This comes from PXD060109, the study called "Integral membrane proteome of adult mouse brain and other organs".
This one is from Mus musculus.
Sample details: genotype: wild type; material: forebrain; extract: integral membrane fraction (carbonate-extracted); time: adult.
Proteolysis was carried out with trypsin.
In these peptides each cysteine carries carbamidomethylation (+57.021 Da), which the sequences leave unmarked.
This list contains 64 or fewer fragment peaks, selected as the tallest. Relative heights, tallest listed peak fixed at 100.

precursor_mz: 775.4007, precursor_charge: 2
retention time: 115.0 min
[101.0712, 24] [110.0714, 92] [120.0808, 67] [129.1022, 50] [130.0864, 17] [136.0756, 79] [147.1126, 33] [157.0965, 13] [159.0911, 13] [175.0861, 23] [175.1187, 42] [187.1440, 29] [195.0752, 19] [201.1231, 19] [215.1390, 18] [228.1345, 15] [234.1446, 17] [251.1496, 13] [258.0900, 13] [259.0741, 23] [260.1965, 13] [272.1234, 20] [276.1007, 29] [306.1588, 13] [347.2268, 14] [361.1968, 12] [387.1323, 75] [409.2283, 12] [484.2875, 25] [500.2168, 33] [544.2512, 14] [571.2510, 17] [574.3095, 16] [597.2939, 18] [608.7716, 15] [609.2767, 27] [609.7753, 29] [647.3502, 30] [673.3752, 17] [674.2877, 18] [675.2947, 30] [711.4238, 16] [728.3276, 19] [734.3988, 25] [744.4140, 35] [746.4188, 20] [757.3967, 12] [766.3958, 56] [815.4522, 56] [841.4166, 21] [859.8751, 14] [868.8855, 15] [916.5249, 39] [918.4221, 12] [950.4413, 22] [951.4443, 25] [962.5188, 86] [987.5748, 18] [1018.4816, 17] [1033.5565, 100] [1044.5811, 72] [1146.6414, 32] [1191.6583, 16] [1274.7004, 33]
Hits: {"QM[Oxidation]QLAFAAVNVWR": "confident, 99%"}
Modified residues: oxidation on M2 | Formula: C70H108N20O18S | Calculated monoisotopic mass: 1548.7871 Da | Error: -0.2 ppm | Bonds covered: 10 of 12 | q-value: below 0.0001 | Species: Mus musculus | Measured neutral mass: 1548.787 Da | Residues the ladder does not order: Q1-M2, N10-V11
What each peak is:
101.0712: a1
120.0808: immonium F
159.0911: immonium W
175.1187: y1
258.0900: b2-H2O
259.0741: b2-NH3
276.1007: b2
361.1968: y2
387.1323: b3-NH3
500.2168: b4-NH3
571.2510: b5-NH3
574.3095: y4
673.3752: y5
744.4140: y6
766.3958: precursor-H2O^2
815.4522: y7
962.5188: y8
1033.5565: y9
1146.6414: y10
1274.7004: y11